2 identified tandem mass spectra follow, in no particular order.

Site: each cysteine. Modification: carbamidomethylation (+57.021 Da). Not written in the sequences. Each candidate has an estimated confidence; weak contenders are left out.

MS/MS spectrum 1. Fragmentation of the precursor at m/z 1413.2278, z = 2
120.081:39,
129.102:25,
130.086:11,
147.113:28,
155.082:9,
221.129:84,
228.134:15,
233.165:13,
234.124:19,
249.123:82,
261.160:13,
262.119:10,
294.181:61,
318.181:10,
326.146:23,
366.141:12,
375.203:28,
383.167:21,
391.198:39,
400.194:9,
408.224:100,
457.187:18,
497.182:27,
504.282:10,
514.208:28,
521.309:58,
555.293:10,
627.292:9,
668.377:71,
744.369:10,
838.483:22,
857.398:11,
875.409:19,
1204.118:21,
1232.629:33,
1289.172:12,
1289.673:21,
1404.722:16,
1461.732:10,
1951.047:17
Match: TFIGPGGNMPGYLRPETAQGIFLNFK (90%)
Formula: C131H197N33O35S; Precursor error: +1.4 ppm; Protein: Glycine--tRNA ligase (GARS1, P41250); Observed mass: 2824.441 Da
Marked peaks: 147.113 (y1) | 294.181 (y2) | 408.224 (y3) | 521.309 (y4) | 668.377 (y5) | 838.483 (y7) | 1951.047 (y17) | 1204.118 (y22(2+)) | 1232.629 (y23(2+)) | 1289.172 (y24(2+)) | 249.123 (b2) | 744.369 (b8) | 875.409 (b9) | 1461.732 (b14) | 129.102 (y1-18) | 130.086 (y1-17) | 391.198 (y3-17) | 504.282 (y4-17) | 555.293 (b6-18) | 857.398 (b9-18) | 221.129 (a2) | 1404.722 (precursor-17(2+)) | 155.082 (internal GP) | 228.134 (internal LN) | 233.165 (internal FI-28) | 234.124 (internal NF-28) | 261.160 (internal FI) | 262.119 (internal NF) | 318.181 (internal FIG) | 326.146 (internal PGGN) | 375.203 (internal FLN) | 457.187 (internal PGGNM) | 120.081 (imm. F) | 1289.673 (y24(2+) isotope)

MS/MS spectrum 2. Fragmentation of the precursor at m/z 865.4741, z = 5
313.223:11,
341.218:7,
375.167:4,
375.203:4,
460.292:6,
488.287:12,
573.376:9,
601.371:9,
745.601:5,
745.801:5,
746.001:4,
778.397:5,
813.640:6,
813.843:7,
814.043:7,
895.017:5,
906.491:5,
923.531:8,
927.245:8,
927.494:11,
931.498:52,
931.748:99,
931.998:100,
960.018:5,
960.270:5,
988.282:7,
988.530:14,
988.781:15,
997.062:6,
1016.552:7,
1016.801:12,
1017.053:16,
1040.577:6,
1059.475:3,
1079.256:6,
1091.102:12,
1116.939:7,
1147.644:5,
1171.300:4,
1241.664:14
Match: LFIGGLPNYLNDDQVKELLTSFGPLKAFNLVKDSATGLSK (90%)
Formula: C199H316N48O59; Precursor error: +3.2 ppm; Protein: Splicing factor U2AF 65 kDa subunit (U2AF2, P26368); Observed mass: 4322.334 Da
Marked peaks: 778.397 (y8) | 906.491 (y9) | 895.017 (y17(2+)) | 923.531 (y18(2+)) | 997.062 (y19(2+)) | 1040.577 (y20(2+)) | 1091.102 (y21(2+)) | 1147.644 (y22(2+)) | 1079.256 (y30(3+)) | 1116.939 (y31(3+)) | 1171.300 (y32(3+)) | 1241.664 (y34(3+)) | 488.287 (b5) | 601.371 (b6) | 988.530 (y10-17) | 460.292 (a5) | 573.376 (a6) | 313.223 (internal LKA) | 341.218 (internal IGGL) | 375.167 (internal PNY) | 375.203 (internal FNL)

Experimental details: The sample originates from Homo sapiens. Digestion protease: trypsin. Ions fragmented via HCD.